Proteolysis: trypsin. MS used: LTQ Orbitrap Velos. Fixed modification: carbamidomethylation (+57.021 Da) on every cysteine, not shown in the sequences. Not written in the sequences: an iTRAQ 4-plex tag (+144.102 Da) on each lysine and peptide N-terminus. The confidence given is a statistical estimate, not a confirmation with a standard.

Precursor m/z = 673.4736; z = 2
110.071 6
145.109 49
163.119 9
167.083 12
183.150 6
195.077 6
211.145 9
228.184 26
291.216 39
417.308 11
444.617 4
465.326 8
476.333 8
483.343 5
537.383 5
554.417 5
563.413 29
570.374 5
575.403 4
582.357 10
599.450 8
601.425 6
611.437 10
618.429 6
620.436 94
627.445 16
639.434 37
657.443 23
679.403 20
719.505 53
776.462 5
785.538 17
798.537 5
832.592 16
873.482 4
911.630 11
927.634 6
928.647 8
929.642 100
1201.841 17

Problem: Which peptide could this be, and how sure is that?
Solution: KPLVGKK [secure]

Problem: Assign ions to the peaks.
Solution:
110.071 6 ?
145.109 49 cleaved tag
163.119 9 ?
167.083 12 ?
183.150 6 PL-CO internal
195.077 6 ?
211.145 9 PL internal
228.184 26 ?
291.216 39 y1
417.308 11 b1
444.617 4 ?
465.326 8 y6++
476.333 8 ?
483.343 5 ?
537.383 5 ?
554.417 5 ?
563.413 29 y2
570.374 5 ?
575.403 4 ?
582.357 10 ?
599.450 8 a3
601.425 6 ?
611.437 10 ?
618.429 6 ?
620.436 94 y3
627.445 16 b3
639.434 37 PLVGK internal
657.443 23 ?
679.403 20 ?
719.505 53 y4
776.462 5 ?
785.538 17 ?
798.537 5 ?
832.592 16 y5
873.482 4 ?
911.630 11 ?
927.634 6 ?
928.647 8 ?
929.642 100 y6
1201.841 17 ?

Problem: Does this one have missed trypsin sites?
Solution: It contains 1, located after K6.

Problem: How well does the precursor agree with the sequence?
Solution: With a calculated m/z of 673.4725, the error comes to +1.7 ppm.